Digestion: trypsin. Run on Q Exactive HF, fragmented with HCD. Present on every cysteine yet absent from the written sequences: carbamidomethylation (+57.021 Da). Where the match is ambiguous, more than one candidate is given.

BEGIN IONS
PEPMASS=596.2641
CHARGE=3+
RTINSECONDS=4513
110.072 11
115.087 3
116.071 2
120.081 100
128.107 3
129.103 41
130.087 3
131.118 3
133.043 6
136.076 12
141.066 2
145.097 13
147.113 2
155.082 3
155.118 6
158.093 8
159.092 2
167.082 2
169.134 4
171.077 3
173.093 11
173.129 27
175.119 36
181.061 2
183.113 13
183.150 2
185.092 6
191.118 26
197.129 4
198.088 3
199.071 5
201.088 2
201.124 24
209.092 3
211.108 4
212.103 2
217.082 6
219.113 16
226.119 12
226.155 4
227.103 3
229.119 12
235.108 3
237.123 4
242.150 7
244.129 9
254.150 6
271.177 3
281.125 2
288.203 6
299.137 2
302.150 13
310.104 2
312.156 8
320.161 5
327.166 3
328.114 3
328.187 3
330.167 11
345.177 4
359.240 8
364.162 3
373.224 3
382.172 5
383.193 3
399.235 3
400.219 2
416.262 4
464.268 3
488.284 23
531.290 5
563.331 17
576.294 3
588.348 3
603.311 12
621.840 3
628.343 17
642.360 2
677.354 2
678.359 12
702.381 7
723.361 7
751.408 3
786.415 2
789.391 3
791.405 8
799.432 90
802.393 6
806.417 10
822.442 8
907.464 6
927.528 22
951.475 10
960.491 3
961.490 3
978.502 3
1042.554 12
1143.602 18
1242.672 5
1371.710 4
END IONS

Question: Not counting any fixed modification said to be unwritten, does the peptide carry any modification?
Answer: None.

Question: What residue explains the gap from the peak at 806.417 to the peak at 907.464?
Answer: Here the gap is 101.047, a match for threonine (T) with its residue mass of 101.048.

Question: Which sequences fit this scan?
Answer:
1. TAESEMCATQDFQLR, 99%

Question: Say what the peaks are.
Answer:
* 120.081 = F immonium
* 133.043 = C(cam) immonium
* 145.097 = a2
* 155.082 = b2-H2O
* 158.093 = y1-NH3
* 173.093 = b2
* 175.119 = y1
* 271.177 = y2-NH3
* 288.203 = y2
* 399.235 = y3-NH3
* 416.262 = y3
* 563.331 = y4
* 678.359 = y5
* 789.391 = y6-NH3
* 806.417 = y6
* 907.464 = y7
* 960.491 = y8-H2O
* 961.490 = y8-H2O isotope
* 978.502 = y8
Apparently also in the isolation window: LQEVFGCAIR (2+, m/z 596.81): b2 242.150, y3 359.240, y5 576.294, y6 723.361, y8 951.475